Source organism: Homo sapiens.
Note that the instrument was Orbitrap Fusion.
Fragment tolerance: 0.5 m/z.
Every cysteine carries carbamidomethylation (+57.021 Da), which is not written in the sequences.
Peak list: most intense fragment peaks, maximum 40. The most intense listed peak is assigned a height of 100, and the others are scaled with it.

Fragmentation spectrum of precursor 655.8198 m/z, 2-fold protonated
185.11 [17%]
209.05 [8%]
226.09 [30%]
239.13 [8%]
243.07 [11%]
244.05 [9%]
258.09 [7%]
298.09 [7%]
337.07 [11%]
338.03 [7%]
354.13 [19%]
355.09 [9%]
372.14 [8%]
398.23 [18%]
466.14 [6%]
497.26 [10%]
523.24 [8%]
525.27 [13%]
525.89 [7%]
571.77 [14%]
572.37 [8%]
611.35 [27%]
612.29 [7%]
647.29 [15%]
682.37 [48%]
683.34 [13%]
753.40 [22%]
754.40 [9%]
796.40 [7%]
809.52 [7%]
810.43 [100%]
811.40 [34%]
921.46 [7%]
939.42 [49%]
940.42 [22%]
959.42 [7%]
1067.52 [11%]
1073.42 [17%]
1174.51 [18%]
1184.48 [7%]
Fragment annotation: 185.11 is y1 | 398.23 is y3 | 497.26 is y4 | 611.35 is y5 | 682.37 is y6 | 753.40 is y7 | 810.43 is y8 | 939.42 is y9 | 1067.52 is y10 | 244.05 is b2 | 372.14 is b3 | 921.46 is y9-H2O | 525.27 is y10-H2O++ | 226.09 is b2-H2O | 354.13 is b3-H2O | 796.40 is b8-H2O | 683.34 is y6 M+1 | 754.40 is y7 M+1 | 811.40 is y8 M+1 | 940.42 is y9 M+1
Interpretation: ENQEGAANVNVR[Label:13C(6)15N(4)], secure, 99%
Intensity explained: 71%
Cleavages seen: 9 of 11
Source protein: Spartin (SPART, Q8N0X7)
Protein positions: 637-648
Measured neutral mass: 1309.625 Da